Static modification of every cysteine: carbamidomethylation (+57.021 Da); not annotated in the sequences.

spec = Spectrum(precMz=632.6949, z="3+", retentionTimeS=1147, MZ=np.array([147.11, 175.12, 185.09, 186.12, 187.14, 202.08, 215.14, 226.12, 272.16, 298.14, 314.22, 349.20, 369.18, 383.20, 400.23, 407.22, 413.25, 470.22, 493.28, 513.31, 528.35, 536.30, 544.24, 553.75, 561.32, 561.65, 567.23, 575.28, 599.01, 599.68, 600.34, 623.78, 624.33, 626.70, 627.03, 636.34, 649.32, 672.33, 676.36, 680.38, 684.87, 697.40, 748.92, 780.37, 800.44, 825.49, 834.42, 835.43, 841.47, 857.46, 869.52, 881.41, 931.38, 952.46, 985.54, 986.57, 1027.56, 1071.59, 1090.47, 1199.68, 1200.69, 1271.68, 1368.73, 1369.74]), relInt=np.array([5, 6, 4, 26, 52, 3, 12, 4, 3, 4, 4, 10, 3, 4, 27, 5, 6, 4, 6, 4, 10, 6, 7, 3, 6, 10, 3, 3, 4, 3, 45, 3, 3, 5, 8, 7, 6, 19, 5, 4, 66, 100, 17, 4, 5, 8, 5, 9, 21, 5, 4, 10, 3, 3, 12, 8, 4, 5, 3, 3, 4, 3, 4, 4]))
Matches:
#1 TLGKKPPFSDKPSIPAGR, probability 99%
Mods: none; Chemical formula: C86H142N24O24; Mass error: -0.0 ppm; Matched intensity: 76%; Source protein: Lymphocyte cytosolic protein 2 (LCP2, Q13094); Species: Homo sapiens; Observed mass: 1895.063 Da; Stretches of unproven order: P7-F8, S9-D10, P15-G17
Ions assigned: y1 = 175.12; y4 = 400.23; y5 = 513.31; y6 = 600.34; y7 = 697.40; y7 2+ = 349.20; y8 = 825.49; y8 2+ = 413.25; y10 = 1027.56; y12 = 1271.68; y12 2+ = 636.34; y13 = 1368.73; y13 2+ = 684.87; y16 2+ = 841.47; y16 3+ = 561.32; y17 3+ = 599.01; b2 = 215.14; b3 = 272.16; b5 = 528.35; b8 = 869.52; b10 2+ = 536.30; b11 = 1199.68; y4-NH3 = 383.20; y7-NH3 = 680.38; y13-NH3 2+ = 676.36; a2 = 187.14; internal-PS = 185.09; internal-GK = 186.12; internal-PAG = 226.12; internal-GKK = 314.22; internal-PPFSD = 544.24; internal-PFSDK = 575.28; internal-PPFSDK = 672.33; y16 3+ iso1 = 561.65; b11 iso1 = 1200.69; y13 iso1 = 1369.74

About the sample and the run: Organism: Homo sapiens. Recorded for this sample: strain: HEK293T; material: virus-like particles; genotype: GAG-unrelated bait (control). The peptide ions were fragmented by HCD.